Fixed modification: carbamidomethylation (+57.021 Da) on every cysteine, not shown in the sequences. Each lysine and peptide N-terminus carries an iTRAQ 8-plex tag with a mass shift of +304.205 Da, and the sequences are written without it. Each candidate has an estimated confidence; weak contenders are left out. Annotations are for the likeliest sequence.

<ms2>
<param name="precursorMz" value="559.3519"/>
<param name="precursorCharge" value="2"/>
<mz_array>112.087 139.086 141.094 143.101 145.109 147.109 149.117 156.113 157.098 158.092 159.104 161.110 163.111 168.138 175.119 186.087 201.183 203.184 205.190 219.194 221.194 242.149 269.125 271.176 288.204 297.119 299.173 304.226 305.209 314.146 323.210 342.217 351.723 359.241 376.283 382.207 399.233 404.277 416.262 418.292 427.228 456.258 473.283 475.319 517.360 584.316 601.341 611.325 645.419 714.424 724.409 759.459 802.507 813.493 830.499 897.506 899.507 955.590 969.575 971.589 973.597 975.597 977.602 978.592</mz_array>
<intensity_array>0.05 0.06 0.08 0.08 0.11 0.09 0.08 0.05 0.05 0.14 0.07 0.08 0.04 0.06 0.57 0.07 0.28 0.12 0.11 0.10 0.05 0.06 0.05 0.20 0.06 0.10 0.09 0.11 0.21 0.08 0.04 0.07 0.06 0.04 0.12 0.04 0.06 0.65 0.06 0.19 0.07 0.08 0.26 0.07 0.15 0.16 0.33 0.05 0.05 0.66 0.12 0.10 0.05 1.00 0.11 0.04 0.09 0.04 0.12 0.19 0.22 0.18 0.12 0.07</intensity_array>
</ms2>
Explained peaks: y1 +R 175.119, y2 +L 288.204, y3 +A 359.241, y4 +G 416.262, y5 +G 473.283, y6 +Q 601.341, y7 +I 714.424, b1 +V 404.277, b2 +I 517.360, b3 +Q 645.419, b5 +GG 759.459, b6 +A 830.499, y1-NH3 158.092, y2-NH3 271.176, y3-NH3 342.217, y4-NH3 399.233, y5-NH3 456.258, y6-NH3 584.316, b6-NH3 813.493, a1 376.283, a6 802.507, int. QG 186.087, int. IQ 242.149, int. IQG 299.173, int. QGGA 314.146, imm R-NH3 112.087
Ranked matches: {"VIQGGALR": "99%"}
Elemental formula: C42[13C]7H88N15[15N]O13; Theoretical neutral mass: 1116.6922 Da; Mass error: -2.6 ppm; Share of listed intensity explained: 59%; Bond coverage: 7 of 7; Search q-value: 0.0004; Species: Phaeodactylum tricornutum; Neutral mass: 1116.689 Da; Order not fixed by the main ion series: none

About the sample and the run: Organism(s): Phaeodactylum tricornutum. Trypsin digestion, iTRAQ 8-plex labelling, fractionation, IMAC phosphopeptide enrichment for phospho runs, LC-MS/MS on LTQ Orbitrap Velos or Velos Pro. Conditions of this sample: material: cells. enzyme=trypsin. The experiment used LTQ Orbitrap Velos as its mass spectrometer.